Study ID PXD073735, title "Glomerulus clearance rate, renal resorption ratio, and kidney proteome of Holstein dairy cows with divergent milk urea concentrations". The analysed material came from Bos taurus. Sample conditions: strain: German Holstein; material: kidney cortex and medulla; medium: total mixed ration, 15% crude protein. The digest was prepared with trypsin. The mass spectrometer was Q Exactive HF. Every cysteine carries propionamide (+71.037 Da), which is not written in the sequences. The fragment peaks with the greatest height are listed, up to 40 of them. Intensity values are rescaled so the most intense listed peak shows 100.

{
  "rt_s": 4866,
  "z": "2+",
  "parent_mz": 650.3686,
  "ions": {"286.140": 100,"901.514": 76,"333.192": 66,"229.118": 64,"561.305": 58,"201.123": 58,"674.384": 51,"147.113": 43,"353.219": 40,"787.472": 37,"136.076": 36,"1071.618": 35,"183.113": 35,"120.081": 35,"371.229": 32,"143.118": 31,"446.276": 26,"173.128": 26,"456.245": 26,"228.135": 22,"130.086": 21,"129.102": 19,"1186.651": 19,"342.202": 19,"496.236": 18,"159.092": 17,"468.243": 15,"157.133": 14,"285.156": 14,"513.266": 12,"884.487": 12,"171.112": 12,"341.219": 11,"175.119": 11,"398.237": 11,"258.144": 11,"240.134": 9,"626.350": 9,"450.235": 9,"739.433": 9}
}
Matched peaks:
147.113  y1
333.192  y2
446.276  y3
561.305  y4
674.384  y5
787.472  y6
901.514  y7
1071.618  y9
1186.651  y10
229.118  b2
286.140  b3
513.266  b5
626.350  b6
739.433  b7
129.102  y1-18
130.086  y1-17
884.487  y7-17
496.236  b5-17
201.123  a2
258.144  a3
143.118  GL-28 internal
171.112  GL internal
228.135  LN internal
285.156  GLN internal
341.219  LNL internal
342.202  LID internal
398.237  GLNL internal
456.245  NLID internal
159.092  imm(W)
Shortlist:
1. LDGLNLIDIWK 99%
Modified residues: none | Calculated mass: 1298.7234 Da | Precursor error: -0.6 ppm | Bonds covered: 10 of 10 | Source protein: Alkaline phosphatase, tissue-nonspecific isozyme (ALPL, P09487) | Residues: 247-257 | Protein's organism: Bos taurus | Neutral mass: 1298.723 Da